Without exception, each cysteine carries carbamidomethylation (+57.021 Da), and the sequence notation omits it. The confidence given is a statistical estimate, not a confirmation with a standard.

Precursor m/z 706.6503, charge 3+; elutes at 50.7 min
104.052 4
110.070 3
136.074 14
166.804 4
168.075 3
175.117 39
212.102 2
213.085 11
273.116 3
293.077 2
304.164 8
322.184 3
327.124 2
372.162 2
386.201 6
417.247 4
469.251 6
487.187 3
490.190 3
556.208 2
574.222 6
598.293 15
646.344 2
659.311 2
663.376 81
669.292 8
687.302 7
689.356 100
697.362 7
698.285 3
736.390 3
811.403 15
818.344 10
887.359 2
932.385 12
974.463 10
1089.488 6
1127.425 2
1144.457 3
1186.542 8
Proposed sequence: AYHDSIMNPDYNVEFFR - almost certain
Modified residues: none; Chemical formula: C96H132N24O29S; Matched intensity: 48%; Bond coverage: 14 of 16; Precursor neutral mass: 2116.929 Da; Order not shown by the fragments: A1-H3
Fragment assignments:
175.117 y1+
322.184 y2+
469.251 y3+
598.293 y4+
697.362 y5+
811.403 y6+
974.463 y7+
1089.488 y8+
1186.542 y9+
372.162 b3+
487.187 b4+
574.222 b5+
687.302 b6+
818.344 b7+
932.385 b8+
1144.457 b10+
556.208 b5-H2O+
669.292 b6-H2O+
1127.425 b10-NH3+
659.311 a6+
212.102 int. NP
213.085 int. PD
490.190 int. NPDY
104.052 Imm-M
110.070 Imm-H
136.074 Imm-Y

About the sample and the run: Sample source (organism): Homo sapiens. Recorded for this sample: clinical group: histologically normal; time: adult; material: CD4+ T cells; extract: basic reversed-phase peptide fractionation; method: basic reversed-phase fractionation, LTQ Orbitrap Velos; fraction: 24. MS2 fragmentation method: HCD.